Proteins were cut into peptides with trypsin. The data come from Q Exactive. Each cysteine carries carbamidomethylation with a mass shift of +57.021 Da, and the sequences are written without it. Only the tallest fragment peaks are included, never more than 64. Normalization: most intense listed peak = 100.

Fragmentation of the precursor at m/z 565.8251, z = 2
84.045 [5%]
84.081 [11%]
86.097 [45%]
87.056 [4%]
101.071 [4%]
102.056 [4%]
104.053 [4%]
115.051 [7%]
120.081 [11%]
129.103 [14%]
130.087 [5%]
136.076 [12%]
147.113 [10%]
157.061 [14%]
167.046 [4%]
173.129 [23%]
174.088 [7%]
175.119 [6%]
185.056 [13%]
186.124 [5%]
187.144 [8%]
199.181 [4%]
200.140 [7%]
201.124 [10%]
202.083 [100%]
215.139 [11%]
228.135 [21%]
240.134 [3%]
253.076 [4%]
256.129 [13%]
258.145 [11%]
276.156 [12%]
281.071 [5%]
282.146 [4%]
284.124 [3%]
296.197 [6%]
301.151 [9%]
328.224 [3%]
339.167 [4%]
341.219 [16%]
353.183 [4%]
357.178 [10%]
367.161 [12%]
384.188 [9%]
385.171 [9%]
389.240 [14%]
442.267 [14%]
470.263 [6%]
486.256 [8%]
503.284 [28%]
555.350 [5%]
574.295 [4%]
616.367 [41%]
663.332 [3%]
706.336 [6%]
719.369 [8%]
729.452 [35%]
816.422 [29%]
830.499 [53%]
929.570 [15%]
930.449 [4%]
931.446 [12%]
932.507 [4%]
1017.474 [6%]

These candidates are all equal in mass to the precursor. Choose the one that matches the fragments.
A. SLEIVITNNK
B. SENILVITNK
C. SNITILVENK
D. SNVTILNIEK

Candidate D. Per candidate, the matched b and y ions number 2 for A, 1 for B, 3 for C and 10 for D.

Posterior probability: 99%
Labelled peaks: imm E-H2O (84.045) | imm K-NH3 (84.081) | imm L/I (86.097) | imm N (87.056) | imm E (102.056) | y1-H2O (129.103) | y1-NH3 (130.087) | y1 (147.113) | VT-CO internal (173.129) | a2 (174.088) | b2-NH3 (185.056) | TI-CO internal (187.144) | LN-CO internal (200.140) | VT internal (201.124) | b2 (202.083) | TI internal (215.139) | LN internal (228.135) | y2-H2O (258.145) | y2 (276.156) | b3-NH3 (284.124) | b3 (301.151) | TIL internal (328.224) | NIE-H2O internal (339.167) | ILN internal (341.219) | NIE internal (357.178) | b4-H2O (384.188) | b4-NH3 (385.171) | y3 (389.240) | TILN internal (442.267) | LNIE internal (470.263) | y4-NH3 (486.256) | y4 (503.284) | y5 (616.367) | y6 (729.452) | y7 (830.499) | y8 (929.570)